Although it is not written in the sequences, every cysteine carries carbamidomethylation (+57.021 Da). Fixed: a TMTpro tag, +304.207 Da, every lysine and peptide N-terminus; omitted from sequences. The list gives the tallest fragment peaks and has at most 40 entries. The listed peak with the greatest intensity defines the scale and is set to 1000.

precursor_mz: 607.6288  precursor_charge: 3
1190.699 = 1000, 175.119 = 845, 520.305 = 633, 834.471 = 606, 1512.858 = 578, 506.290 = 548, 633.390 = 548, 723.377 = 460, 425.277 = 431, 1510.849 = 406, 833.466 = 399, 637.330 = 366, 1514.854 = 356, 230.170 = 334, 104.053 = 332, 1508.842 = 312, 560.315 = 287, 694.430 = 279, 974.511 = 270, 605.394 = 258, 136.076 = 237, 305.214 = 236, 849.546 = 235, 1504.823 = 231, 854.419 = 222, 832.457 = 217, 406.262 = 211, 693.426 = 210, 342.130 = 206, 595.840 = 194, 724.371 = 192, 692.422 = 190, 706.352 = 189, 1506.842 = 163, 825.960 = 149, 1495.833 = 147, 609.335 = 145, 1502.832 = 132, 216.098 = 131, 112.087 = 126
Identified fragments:
  175.119 y1 +R
  560.315 y5
  723.377 y6 +Y
  854.419 y7 +M
  506.290 b3 +SGG
  637.330 b4 +M
  706.352 b5-H2O
  609.335 a4
  104.053 imm M
  112.087 imm R-NH3
  136.076 imm Y
  305.214 whole tag
Candidate peptides:
- SGGMSNEMYNTVAR - 0.90
Modified residues: only the fixed ones | Theoretical neutral mass: 1819.8518 Da | Mass error: +7.0 ppm | Explained intensity: 31% | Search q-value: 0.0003 | Residues the ladder does not order: S1-G3, S5-E7, N10-A13

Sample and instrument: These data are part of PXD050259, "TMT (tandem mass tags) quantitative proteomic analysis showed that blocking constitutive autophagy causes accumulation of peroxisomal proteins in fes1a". The analysed material came from Arabidopsis thaliana. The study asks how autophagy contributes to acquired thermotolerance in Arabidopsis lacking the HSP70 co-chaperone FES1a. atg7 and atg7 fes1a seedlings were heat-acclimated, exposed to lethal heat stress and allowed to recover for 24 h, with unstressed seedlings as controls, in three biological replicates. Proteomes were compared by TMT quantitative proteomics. The sample: material: seedlings; medium: MS solid medium. The protein sample was treated with trypsin for digestion. Run on Q Exactive HF, fragmented with HCD.